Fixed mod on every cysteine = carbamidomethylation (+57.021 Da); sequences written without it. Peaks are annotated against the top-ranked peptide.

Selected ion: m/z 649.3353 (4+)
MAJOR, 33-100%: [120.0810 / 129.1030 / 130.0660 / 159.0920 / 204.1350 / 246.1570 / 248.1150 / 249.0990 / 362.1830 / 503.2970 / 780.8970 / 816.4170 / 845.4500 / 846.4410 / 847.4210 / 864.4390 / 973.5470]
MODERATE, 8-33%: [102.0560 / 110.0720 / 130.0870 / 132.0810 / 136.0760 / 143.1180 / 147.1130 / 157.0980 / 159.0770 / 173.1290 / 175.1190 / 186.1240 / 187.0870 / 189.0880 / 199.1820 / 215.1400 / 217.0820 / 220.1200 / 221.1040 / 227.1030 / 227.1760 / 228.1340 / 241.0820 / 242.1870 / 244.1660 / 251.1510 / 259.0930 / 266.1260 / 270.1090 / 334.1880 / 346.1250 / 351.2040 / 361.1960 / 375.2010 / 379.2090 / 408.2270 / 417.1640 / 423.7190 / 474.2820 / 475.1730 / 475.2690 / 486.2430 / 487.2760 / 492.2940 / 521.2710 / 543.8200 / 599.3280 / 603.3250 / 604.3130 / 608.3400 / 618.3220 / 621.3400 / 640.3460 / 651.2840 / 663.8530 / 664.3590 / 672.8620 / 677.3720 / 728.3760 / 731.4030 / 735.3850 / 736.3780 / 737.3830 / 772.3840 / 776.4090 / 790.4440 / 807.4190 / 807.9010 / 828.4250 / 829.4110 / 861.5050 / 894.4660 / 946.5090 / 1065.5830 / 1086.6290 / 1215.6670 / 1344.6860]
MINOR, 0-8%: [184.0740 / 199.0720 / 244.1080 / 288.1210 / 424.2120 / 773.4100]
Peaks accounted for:
175.1190,y1 +R
246.1570,y2 +A
375.2010,y3 +E
503.2970,y4 +K
618.3220,y5 +D
731.4030,y6 +L
845.4500,y7 +N
973.5470,y8 +K
487.2760,y8++
1086.6290,y9 +L
543.8200,y9++
1215.6670,y10 +E
608.3400,y10++
672.8620,y11++ +E
737.3830,y12++ +E
780.8970,y13++ +S
816.4170,y14++ +A
894.4660,y16++ +GV
266.1260,b2 +QH
379.2090,b3 +I
492.2940,b4 +L
621.3400,b5 +E
807.4190,b6 +W
864.4390,b7 +G
828.4250,y7-NH3
599.3280,y10-H2O++
663.8530,y11-H2O++
728.3760,y12-H2O++
772.3840,y13-NH3++
807.9010,y14-NH3++
248.1150,b2-H2O
249.0990,b2-NH3
361.1960,b3-H2O
362.1830,b3-NH3
474.2820,b4-H2O
475.2690,b4-NH3
603.3250,b5-H2O
604.3130,b5-NH3
847.4210,b7-NH3
423.7190,b7-H2O++
424.2120,b7-NH3++
129.1030,int GV-CO
157.0980,int GV
159.0770,int AS
189.0880,int SE-CO
199.0720,int SE-H2O
199.1820,int IL-CO
217.0820,int SE
227.1760,int IL
228.1340,int NL
241.0820,int EE-H2O
242.1870,int LK
244.1080,int WG
251.1510,int HI
259.0930,int EE
270.1090,int ASE-H2O
288.1210,int ASE
346.1250,int SEE
417.1640,int ASEE
102.0560,imm. E
110.0720,imm. H
159.0920,imm. W
664.3590,y11-H2O++ iso1
Call: QHILEWGVASEEELKNLDKEAR
Chance of being right: 99%
Elemental formula: C113H180N32O38 | Calculated monoisotopic mass: 2593.3136 Da | Mass error: -0.6 ppm | Backbone bonds with an ion: 20 of 21 | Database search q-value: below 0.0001 | From protein: Pyruvate dehydrogenase E1 component subunit alpha (ace-2, Q7RYJ2) | Position in protein: 346-367 | Observed mass: 2593.312 Da | Order not shown by the fragments: Q1-H2

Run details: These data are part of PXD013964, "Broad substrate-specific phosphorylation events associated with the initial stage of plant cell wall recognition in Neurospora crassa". The sample was sourced from Neurospora crassa. Sample conditions: strain: FGSC 2489; genotype: wild type; medium: Vogel's salts, pre-grown on 2% sucrose; treatment: D-xylose; dose: 2 mM; time: 2 minute. Protein cleavage by trypsin. These spectra were measured on Q Exactive.